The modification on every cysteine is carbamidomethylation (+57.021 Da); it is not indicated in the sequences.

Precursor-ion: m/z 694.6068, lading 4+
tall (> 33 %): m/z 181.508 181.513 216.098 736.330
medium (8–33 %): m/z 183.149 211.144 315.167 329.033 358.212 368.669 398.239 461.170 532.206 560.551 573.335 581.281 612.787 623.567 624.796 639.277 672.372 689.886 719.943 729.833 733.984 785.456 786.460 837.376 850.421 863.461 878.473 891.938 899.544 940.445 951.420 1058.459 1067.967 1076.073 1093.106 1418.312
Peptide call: SQVPLFLLCGGLLESPLNTPTEM[Oxidation]SR
Certainty: 90%
Calculated mass: 2774.3983 Da
Precursor mass error: -0.1 ppm
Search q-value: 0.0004
Observed mass: 2774.398 Da
Residues the ladder does not order: S1-Q2, P4-F6, L8-E14, P16-L17, T21-R25
Interpreted peaks: 216.098 is b2, 315.167 is b3, 358.212 is int(PLF), 368.669 is y6²⁺, 581.281 is y10²⁺, 624.796 is y11²⁺, 639.277 is y5, 672.372 is b6, 736.330 is y6, 785.456 is b7, 837.376 is y7, 850.421 is y16-H2O²⁺, 951.420 is y8

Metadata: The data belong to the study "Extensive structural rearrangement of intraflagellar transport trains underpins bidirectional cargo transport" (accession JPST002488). Sample: Chlamydomonas reinhardtii. Sample details: strain: CC-4422 (dhc1b-3, mt+); genotype: dhc1b-3 temperature-sensitive dynein-2 heavy chain mutant; material: cilia; treatment: 34 °C for 10 hours, in situ DSSO cross-linking; medium: Tris-acetate-phosphate (TAP); extract: DSSO cross-linked peptides, size exclusion chromatography fraction; fraction: SEC A4. Protein cleavage by trypsin. Instrument = Orbitrap Eclipse.